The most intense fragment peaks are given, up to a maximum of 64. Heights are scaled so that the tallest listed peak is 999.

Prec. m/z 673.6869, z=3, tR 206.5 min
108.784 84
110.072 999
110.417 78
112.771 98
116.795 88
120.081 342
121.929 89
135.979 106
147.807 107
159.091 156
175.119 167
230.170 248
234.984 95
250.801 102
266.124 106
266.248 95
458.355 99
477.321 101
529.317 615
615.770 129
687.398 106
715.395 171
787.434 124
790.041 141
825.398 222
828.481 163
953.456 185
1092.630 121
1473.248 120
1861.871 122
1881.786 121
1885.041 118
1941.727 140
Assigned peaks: 110.072 Imm-H; 120.081 Imm-F; 159.091 Imm-W; 175.119 y1; 230.170 tag ion; 266.124 internal-HQ; 529.317 b3; 687.398 a4; 715.395 b4; 825.398 y8; 828.481 b5; 953.456 y9
Best match: (+229.16)-IADWLTHQGGFQGGFR
Match probability: 90%
Mods: a TMT 6/10/11-plex tag on the N-terminus | Elemental formula: C90[13C]4H136N25[15N]O24 | Calculated mass: 2018.0325 Da | Precursor error: +3.1 ppm | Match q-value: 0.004 | Source protein: Uncharacterized protein (LOC127488891, G1SS91) | Species: Oryctolagus cuniculus

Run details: Derived from Oryctolagus cuniculus. Sample details: strain: New Zealand White; material: left ventricular myocardium; tmt channels: daunorubicin-treated and saline control, 3 animals each. The sample was digested using trypsin. The peptide ions were fragmented by HCD; the mass spectrometer was Q Exactive.